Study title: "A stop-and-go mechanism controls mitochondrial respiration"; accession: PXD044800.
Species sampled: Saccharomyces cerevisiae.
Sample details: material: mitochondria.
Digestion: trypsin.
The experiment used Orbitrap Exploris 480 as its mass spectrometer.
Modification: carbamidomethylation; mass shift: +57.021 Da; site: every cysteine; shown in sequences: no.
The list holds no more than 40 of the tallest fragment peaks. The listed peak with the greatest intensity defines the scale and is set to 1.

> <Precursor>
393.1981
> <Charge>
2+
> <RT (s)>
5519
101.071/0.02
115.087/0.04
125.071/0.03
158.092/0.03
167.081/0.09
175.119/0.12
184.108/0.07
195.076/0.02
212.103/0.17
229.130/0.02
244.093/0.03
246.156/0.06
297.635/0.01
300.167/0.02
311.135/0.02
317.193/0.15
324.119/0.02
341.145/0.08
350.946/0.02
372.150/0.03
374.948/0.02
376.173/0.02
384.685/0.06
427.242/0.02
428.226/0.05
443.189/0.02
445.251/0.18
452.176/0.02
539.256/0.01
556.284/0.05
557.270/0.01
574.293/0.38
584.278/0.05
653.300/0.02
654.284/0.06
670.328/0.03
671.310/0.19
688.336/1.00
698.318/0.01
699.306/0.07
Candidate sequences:
1. PNEQAAR: confident, 99%
Monoisotopic mass: 784.3828 Da | Precursor error: -1.4 ppm | Explained intensity: 86% | Protein match: Cytochrome c1, heme protein, mitochondrial (CYT1, P07143) | Protein positions: 160-166 | Species: Saccharomyces cerevisiae | Neutral mass: 784.382 Da | Order not shown by the fragments: none
Peak assignments: 688.336 is y6, 574.293 is y5, 671.310 is y6-NH3, 445.251 is y4, 212.103 is b2, 317.193 is y3, 175.119 is y1, 341.145 is b3, 184.108 is a2, 246.156 is y2, 384.685 is parent-NH3^2, 428.226 is y4-NH3, 556.284 is y5-H2O, 158.092 is y1-NH3, 670.328 is y6-H2O, 244.093 is NE internal, 372.150 is NEQ internal, 300.167 is y3-NH3, 229.130 is y2-NH3, 195.076 is b2-NH3, 443.189 is NEQA internal, 324.119 is b3-NH3, 101.071 is Q immonium, 452.176 is b4-NH3, 427.242 is y4-H2O, 557.270 is y5-NH3